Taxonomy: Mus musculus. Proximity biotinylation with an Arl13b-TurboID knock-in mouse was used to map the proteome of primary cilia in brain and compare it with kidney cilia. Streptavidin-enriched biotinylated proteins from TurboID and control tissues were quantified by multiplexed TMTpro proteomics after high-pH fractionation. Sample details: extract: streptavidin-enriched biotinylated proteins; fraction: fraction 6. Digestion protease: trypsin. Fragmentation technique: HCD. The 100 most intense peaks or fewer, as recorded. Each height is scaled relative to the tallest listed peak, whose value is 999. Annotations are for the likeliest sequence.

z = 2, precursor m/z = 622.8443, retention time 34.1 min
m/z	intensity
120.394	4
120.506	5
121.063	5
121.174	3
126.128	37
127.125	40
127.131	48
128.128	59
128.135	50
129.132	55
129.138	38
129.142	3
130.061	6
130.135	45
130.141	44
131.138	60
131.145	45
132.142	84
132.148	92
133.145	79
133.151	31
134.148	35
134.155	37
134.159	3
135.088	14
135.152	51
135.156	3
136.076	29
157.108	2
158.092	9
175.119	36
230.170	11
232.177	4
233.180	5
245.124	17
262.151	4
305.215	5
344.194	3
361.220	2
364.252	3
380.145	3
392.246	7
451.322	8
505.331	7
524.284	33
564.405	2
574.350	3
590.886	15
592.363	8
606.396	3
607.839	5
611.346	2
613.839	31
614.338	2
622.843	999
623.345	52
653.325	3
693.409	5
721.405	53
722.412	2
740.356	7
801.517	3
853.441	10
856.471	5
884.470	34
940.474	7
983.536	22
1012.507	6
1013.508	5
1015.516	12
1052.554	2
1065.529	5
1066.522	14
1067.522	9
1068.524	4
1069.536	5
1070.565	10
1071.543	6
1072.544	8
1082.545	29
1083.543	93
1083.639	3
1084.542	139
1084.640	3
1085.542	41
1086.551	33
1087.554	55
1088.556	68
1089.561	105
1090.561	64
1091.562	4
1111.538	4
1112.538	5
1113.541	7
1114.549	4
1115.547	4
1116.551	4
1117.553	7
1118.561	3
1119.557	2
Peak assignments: 126.13 (reporter ion); 127.13 (reporter ion); 127.13 (reporter ion); 128.13 (reporter ion); 128.14 (reporter ion); 129.13 (reporter ion); 129.14 (reporter ion); 129.14 (reporter ion); 130.14 (reporter ion); 130.14 (reporter ion); 131.14 (reporter ion); 131.15 (reporter ion); 132.14 (reporter ion); 132.15 (reporter ion); 133.15 (reporter ion); 133.15 (reporter ion); 134.15 (reporter ion); 134.16 (reporter ion); 134.16 (reporter ion); 135.15 (reporter ion); 135.16 (reporter ion); 136.08 (imm(Y)); 157.11 (y1-H2O); 158.09 (y1-NH3); 175.12 (y1); 245.12 (y2-NH3); 262.15 (y2); 305.22 (cleaved tag); 344.19 (y3-NH3); 361.22 (y3); 364.25 (a1); 380.15 (internal-SEY); 392.25 (b1); 505.33 (b2); 524.28 (y4); 574.35 (b3-H2O); 592.36 (b3); 613.84 (precursor-H2O++); 614.34 (precursor-H2O++ isotope); 622.84 (precursor++); 623.35 (precursor++ isotope); 653.33 (y5); 693.41 (a4); 721.41 (b4); 722.41 (b4 isotope); 740.36 (y6); 853.44 (y7); 856.47 (a5); 884.47 (b5); 983.54 (b6); 1052.55 (b7-H2O); 1070.57 (b7)
Peptide matches:
- (+304.21)-SLSEYVSR - 99%
Mods: a TMTpro tag on the N-terminus
Molecular formula: C48[13C]7H90N12[15N]2O18
Precursor mass error: +0.6 ppm
Explained intensity: 73%
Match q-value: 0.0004
Measured neutral mass: 1243.674 Da
Specificity: one end was not made by the enzyme
Stretches of unproven order: none